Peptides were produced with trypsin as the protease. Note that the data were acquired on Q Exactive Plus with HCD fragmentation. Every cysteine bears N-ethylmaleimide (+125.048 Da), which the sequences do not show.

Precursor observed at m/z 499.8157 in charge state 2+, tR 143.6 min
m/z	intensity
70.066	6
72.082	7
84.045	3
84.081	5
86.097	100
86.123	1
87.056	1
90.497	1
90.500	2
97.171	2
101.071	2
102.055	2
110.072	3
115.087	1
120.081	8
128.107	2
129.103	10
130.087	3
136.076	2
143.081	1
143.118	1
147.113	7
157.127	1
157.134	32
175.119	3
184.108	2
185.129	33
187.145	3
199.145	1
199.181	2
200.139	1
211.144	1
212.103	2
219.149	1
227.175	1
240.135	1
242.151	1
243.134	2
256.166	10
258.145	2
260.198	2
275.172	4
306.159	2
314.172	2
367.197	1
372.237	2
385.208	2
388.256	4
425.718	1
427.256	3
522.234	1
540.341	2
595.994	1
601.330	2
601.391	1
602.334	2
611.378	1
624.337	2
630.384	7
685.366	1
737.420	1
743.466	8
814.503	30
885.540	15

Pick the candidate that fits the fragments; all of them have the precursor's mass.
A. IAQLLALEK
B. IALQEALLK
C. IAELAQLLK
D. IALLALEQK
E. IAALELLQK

Choice E (IAALELLQK).

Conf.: 0.99
What each peak is:
84.045  imm E-H2O
84.081  imm K-NH3
86.097  imm L/I
101.071  imm Q
102.055  imm E
115.087  int(AA-CO)
129.103  y1-H2O
130.087  y1-NH3
143.081  int(AA)
147.113  y1
157.134  a2
185.129  b2
199.181  int(LL-CO)
227.175  int(LL)
242.151  int(LQ)
243.134  int(LE)
256.166  b3
258.145  y2-NH3
275.172  y2
314.172  int(ALE)
372.237  y6²⁺
385.208  int(AALE)
388.256  y3
427.256  int(ALEL)
611.378  b6
630.384  y5
743.466  y6
814.503  y7
885.540  y8